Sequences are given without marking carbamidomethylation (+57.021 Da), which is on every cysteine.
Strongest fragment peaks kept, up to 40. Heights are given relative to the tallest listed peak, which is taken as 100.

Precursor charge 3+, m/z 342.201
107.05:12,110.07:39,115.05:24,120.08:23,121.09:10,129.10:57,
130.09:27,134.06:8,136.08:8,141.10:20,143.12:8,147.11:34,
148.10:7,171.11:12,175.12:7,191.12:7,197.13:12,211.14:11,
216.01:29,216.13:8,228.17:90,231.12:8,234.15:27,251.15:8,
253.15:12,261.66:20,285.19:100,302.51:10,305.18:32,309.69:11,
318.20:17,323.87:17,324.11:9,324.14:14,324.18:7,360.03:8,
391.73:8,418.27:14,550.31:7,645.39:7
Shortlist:
* K(gg)HNLLASK, probability 99%
Modified residues: a diglycine remnant of ubiquitin on K1
Molecular formula: C44H77N15O13
Monoisotopic mass: 1023.5825 Da
Share of listed intensity explained: 32%
Backbone bonds with an ion: 6 of 7
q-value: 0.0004
Protein match: Spectrin beta chain, non-erythrocytic 1 (SPTBN1, Q01082)
Precursor neutral mass: 1023.581 Da
Order taken from the database: N3-L4
Assignments:
110.07 imm(H)
129.10 y1-H2O
130.09 y1-NH3
147.11 y1
216.13 y2-H2O
234.15 y2
305.18 y3
391.73 y7^2
418.27 y4
645.39 y6

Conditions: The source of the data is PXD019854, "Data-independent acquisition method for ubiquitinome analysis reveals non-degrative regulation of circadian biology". The sample comes from Homo sapiens. Recorded for this sample: strain: U2OS; material: cells; treatment: MG132 (proteasome inhibitor); dose: 10 µM; time: 4 h; medium: DMEM with 10% fetal bovine serum; extract: diGly (K-ε-GG) antibody enrichment; fraction: pool P1. The proteins underwent trypsin digestion. Spectra were acquired by HCD fragmentation; the instrument was Q Exactive.